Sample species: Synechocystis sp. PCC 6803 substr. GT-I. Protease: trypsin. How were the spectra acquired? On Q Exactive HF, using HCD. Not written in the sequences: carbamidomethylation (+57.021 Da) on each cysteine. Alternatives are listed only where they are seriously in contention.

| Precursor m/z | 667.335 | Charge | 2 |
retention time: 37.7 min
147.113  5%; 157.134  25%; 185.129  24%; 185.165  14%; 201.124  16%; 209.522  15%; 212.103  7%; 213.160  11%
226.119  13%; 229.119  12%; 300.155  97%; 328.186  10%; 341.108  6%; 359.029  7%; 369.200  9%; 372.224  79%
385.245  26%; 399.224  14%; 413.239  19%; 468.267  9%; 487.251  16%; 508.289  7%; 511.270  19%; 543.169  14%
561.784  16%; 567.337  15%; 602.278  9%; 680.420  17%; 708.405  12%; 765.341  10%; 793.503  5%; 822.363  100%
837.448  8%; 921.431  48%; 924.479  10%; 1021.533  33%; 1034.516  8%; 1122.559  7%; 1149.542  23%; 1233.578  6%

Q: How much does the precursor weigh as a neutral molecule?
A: The value is 1332.655 Da, the product of (m/z − 1.00728) and 2.

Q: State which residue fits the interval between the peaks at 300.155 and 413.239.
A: A difference of 113.084 is observed; it matches leucine or isoleucine (L/I), residue mass 113.084.

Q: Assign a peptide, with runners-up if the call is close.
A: LADLVGYDDPQK (confidence 0.99)

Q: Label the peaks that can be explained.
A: 147.113 (y1), 157.134 (a2), 185.129 (b2), 185.165 (internal-LV-CO), 201.124 (internal-DL-CO), 213.160 (internal-LV), 226.119 (internal-PQ), 229.119 (internal-DL), 300.155 (b3), 328.186 (internal-DLV), 372.224 (y3), 385.245 (a4), 399.224 (internal-ADLV), 413.239 (b4), 487.251 (y4), 602.278 (y5), 765.341 (y6), 822.363 (y7), 921.431 (y8), 1034.516 (y9), 1149.542 (y10)

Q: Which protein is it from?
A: Slr0930 protein (slr0930, Q55502), residues 207 to 218.

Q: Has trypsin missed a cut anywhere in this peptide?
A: The peptide contains none.

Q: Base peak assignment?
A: m/z 822.363 is y7: the last 7 residues (GYDDPQK), charge 1+.